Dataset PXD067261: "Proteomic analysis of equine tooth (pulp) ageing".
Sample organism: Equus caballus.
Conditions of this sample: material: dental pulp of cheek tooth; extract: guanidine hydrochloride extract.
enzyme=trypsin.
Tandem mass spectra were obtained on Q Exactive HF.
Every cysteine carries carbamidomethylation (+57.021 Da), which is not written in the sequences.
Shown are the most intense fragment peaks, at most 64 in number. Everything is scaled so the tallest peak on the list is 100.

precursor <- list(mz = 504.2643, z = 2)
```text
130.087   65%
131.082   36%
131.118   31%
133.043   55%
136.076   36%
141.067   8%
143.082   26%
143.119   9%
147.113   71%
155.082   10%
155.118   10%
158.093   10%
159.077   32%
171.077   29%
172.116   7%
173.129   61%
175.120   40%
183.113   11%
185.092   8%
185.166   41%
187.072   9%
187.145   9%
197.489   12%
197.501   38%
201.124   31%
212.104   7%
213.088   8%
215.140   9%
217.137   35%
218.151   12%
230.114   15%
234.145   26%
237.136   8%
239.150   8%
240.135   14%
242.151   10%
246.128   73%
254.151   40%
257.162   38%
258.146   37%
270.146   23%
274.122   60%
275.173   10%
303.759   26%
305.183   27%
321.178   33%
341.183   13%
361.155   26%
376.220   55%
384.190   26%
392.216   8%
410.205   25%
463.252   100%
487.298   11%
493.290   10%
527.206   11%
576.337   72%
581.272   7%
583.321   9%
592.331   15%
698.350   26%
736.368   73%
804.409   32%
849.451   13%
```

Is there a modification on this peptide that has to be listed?
No, none to report.

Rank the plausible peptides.
ASLCISTQK 0.99

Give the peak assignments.
y(1)-NH3 130.087
a(2) 131.082
Imm-C(cam) 133.043
b(2)-H2O 141.067
y(1) 147.113
b(2) 159.077
b(3)-H2O 254.151
y(2)-H2O 257.162
y(2)-NH3 258.146
y(2) 275.173
internal-SLC 361.155
y(3) 376.220
y(4) 463.252
y(5) 576.337
y(6) 736.368
y(7) 849.451

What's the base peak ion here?
m/z 463.252 = y(4); the last 4 residues (STQK), charge 1+.

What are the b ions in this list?
b2.